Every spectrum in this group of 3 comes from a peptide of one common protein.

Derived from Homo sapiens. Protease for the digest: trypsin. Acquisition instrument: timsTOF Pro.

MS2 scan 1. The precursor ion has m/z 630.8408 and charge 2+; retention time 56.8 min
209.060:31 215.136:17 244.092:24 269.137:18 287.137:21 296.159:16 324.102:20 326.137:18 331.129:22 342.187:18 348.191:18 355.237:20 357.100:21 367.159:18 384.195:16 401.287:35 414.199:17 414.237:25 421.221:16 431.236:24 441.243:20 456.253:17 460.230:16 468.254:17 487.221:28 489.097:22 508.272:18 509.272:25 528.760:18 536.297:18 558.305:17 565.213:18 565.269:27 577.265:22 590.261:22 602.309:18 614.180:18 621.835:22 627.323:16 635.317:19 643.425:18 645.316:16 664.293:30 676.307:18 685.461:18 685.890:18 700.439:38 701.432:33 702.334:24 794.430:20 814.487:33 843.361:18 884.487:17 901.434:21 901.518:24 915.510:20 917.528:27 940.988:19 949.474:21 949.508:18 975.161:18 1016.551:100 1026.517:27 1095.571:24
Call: MLDSNGELLIR, 99%
Annotation: 401.287 y3 +LIR, 643.425 y5 +EL, 700.439 y6 +G, 814.487 y7 +N, 901.518 y8 +S, 1016.551 y9 +D, 884.487 y8-NH3, 843.361 b8-NH3, 621.835 precursor-H2O++

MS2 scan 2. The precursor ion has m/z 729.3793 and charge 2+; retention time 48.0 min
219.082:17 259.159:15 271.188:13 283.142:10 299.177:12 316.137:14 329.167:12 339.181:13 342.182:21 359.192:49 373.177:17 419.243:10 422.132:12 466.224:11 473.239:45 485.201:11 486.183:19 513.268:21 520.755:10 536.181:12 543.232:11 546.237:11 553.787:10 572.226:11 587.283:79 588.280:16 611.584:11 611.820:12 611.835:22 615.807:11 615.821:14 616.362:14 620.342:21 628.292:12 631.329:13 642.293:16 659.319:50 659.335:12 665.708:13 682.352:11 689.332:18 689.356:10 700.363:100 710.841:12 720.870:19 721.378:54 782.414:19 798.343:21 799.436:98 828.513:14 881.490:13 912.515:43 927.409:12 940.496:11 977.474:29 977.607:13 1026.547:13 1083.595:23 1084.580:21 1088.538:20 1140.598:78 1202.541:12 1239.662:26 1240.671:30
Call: SMVGGNLVINNPDK, 99%
Annotation: 359.192 y3 +PDK, 473.239 y4 +N, 587.283 y5 +N, 700.363 y6 +I, 799.436 y7 +V, 912.515 y8 +L, 1026.547 y9 +N, 1083.595 y10 +G, 1140.598 y11 +G, 1239.662 y12 +V, 620.342 y12++, 219.082 b2 +SM, 546.237 b6, 659.319 b7 +L, 682.352 y6-H2O, 782.414 y7-NH3, 611.820 y12-NH3++, 642.293 b7-NH3, 631.329 a7, 720.870 precursor-NH3++, 1240.671 y12 iso1

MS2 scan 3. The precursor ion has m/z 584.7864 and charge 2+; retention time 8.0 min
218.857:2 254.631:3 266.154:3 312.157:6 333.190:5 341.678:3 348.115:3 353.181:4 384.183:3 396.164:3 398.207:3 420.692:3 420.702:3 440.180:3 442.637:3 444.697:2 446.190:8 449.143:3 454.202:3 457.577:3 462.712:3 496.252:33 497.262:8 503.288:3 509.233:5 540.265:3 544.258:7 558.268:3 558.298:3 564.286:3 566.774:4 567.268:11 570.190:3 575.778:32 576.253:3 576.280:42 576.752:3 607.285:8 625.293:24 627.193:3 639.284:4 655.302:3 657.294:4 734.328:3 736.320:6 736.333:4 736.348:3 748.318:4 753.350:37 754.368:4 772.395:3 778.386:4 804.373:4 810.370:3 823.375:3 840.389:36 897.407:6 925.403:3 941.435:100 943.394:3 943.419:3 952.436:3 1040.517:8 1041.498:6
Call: QVTSQEYSAR, 99%
Annotation: 333.190 y3 +SAR, 496.252 y4 +Y, 625.293 y5 +E, 753.350 y6 +Q, 840.389 y7 +S, 420.692 y7++, 941.435 y8 +T, 1040.517 y9 +V, 607.285 y5-H2O, 736.320 y6-NH3, 462.712 y8-NH3++, 312.157 b3-NH3, 398.207 b4-H2O, 655.302 b6-H2O, 575.778 precursor-H2O++, 576.280 precursor-NH3++, 446.190 internal TSQE

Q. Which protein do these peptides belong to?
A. Contactin-1 (CNTN1, Q12860).

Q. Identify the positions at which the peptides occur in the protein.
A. SMVGGNLVINNPDK (92-105), MLDSNGELLIR (561-571), QVTSQEYSAR (858-867).

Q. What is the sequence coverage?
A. 3% (35 of 1018 residues).